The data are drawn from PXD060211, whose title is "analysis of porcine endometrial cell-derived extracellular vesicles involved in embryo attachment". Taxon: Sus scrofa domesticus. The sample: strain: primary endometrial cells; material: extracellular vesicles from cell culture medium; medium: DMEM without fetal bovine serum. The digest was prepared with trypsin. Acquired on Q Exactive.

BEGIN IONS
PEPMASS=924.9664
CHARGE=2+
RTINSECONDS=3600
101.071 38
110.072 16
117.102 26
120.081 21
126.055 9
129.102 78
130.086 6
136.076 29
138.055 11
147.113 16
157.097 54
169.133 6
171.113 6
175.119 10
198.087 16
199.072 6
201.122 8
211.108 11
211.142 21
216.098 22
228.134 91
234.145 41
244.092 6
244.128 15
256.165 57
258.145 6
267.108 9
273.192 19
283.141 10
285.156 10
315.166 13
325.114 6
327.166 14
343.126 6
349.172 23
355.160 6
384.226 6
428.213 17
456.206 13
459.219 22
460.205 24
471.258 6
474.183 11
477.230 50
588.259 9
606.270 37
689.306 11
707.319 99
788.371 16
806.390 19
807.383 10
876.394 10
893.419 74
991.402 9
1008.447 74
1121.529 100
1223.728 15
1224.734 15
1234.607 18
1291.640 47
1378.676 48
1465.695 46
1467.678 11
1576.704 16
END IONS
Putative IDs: {"GVVQSSGILDSVTEQDSK": 0.99}
Modifications: none
Molecular formula: C76H129N21O32
Mass error: +3.8 ppm
Matched intensity: 77%
Bond coverage: 16 of 17
Fragment annotation: 1121.529: y10; 707.319: y6; 228.134: int. VQ; 129.102: a2; 1008.447: y9; 893.419: y8; 256.165: b3; 157.097: b2; 477.230: y4; 1378.676: y13; 1291.640: y12; 1465.695: y14; 234.145: y2; 101.071: imm. Q; 606.270: y5; 460.205: y4-NH3; 349.172: y3; 216.098: int. QS; 459.219: y4-H2O; 806.390: y7; 1234.607: y11; 198.087: int. QS-H2O; 788.371: y7-H2O; 147.113: y1; 315.166: int. VQS; 689.306: y6-H2O; 474.183: int. TEQD; 876.394: y8-NH3; 588.259: y5-H2O; 201.122: int. VT; 258.145: int. SGI; 244.092: int. QD; 130.086: y1-NH3; 384.226: b4; 471.258: b5; 171.113: int. GI